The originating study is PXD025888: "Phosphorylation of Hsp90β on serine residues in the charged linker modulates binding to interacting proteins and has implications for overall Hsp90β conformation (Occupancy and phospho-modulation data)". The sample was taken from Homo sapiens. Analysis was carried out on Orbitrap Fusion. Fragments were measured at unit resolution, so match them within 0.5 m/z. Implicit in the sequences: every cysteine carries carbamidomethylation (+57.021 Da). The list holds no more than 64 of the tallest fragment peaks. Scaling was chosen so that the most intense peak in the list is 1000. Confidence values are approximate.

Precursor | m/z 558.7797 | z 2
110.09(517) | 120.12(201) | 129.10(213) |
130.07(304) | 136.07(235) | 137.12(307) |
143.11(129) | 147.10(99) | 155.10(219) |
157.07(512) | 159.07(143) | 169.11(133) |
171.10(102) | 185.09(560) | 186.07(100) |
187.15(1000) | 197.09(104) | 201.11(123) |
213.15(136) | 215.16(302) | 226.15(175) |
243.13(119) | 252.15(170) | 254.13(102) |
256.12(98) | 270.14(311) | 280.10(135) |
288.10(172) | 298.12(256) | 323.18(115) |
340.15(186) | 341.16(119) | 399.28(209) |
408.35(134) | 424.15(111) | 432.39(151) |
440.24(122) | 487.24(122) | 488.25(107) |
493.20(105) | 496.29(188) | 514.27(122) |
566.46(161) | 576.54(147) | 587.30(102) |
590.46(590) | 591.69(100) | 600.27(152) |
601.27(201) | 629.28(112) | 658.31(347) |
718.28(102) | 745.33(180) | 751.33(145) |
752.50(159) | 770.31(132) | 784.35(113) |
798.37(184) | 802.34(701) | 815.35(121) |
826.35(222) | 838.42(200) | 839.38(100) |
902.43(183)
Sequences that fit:
1. TISPMVM[Oxidation]DAK[Label:13C(6)15N(2)], probability 0.99
Modified residues: oxidation on M7 and a heavy SILAC label on K10
Chemical formula: C40[13C]6H81N9[15N]2O16S2
Error: +0.2 ppm
Bond coverage: 7 of 9
Protein: Vinculin (VCL, P18206)
Residues: 793-802
Organism: Homo sapiens
What each peak is: 155.10: y1, 226.15: y2, 587.30: y5, 718.28: y6, 815.35: y7, 408.35: y7(2+), 902.43: y8, 215.16: b2, 399.28: b4, 629.28: b6, 137.12: y1-H2O, 323.18: y3-H2O, 197.09: b2-H2O, 187.15: a2